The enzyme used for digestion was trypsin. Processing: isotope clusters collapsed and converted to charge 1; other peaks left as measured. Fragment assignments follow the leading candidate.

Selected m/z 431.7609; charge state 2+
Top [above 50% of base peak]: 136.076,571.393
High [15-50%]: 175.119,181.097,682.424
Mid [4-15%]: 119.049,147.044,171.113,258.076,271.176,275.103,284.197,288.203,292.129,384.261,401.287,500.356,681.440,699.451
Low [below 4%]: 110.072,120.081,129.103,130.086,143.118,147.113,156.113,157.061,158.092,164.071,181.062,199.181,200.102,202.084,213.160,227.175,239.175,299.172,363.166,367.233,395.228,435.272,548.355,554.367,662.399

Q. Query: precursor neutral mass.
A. That works out to 861.507 Da: (m/z − 1.00728) × 2.

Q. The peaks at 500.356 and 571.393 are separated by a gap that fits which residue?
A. Between the peaks lies a gap of 71.037, matching alanine (A), for which the residue mass is 71.037.

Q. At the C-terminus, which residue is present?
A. Arginine (R)

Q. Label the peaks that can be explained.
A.
136.076  imm(Y)
143.118  internal AV-CO
158.092  y1-NH3+
171.113  internal AV
175.119  y1+
199.181  internal LL-CO
200.102  internal QA
213.160  internal VL
227.175  internal LL
271.176  y2-NH3+
275.103  b2-NH3+
284.197  internal AVL
288.203  y2+
292.129  b2+
299.172  internal QAV
363.166  b3+
384.261  y3-NH3+
401.287  y3+
500.356  y4+
554.367  y5-NH3+
571.393  y5+
682.424  y6-NH3+
699.451  y6+

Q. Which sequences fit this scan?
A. YQAVLLR, 99%

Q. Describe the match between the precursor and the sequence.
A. The deviation from the calculated m/z of 431.7609 is 0.0 ppm.

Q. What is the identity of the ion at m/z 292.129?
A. The ion b2+ accounts for m/z 292.129: the first 2 residues (YQ), charge 1+.